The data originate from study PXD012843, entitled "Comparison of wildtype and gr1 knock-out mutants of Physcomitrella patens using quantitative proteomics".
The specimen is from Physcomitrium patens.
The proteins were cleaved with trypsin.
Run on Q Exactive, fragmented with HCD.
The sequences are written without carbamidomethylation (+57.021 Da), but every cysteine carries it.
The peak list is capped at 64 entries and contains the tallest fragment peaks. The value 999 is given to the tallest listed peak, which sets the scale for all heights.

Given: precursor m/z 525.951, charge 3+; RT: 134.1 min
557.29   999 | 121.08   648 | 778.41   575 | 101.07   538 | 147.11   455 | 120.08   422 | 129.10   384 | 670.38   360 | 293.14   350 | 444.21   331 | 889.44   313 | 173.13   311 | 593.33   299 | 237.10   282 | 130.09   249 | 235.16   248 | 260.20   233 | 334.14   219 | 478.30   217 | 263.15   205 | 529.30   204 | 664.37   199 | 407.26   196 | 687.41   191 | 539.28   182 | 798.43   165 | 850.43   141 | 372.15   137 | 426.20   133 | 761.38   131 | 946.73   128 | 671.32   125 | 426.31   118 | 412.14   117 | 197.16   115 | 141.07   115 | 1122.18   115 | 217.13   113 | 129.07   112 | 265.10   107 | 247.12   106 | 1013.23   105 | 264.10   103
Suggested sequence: KADELLQNADAFIK 0.99
Monoisotopic mass: 1574.8304 Da
Matched intensity: 64%
Source protein: Uncharacterized protein (LOC112281944, A9RJU4)
Position in protein: 100-113
Organism: Physcomitrium patens
Stretches of unproven order: K1-E4
Peak identities: y_1 147.11, y_2 260.20, y_3 407.26, y_4 478.30, y_5 593.33, y_6 664.37, y_7 778.41, b_4 444.21, b_5 557.29, b_6 670.38, b_7 798.43, y_1-H2O 129.10, y_1-NH3 130.09, y_7-NH3 761.38, y_8-NH3 889.44, b_4-H2O 426.20, b_5-H2O 539.28, a_5 529.30, internal-DAF 334.14, internal-NADA 372.15, imm Q 101.07, imm F 120.08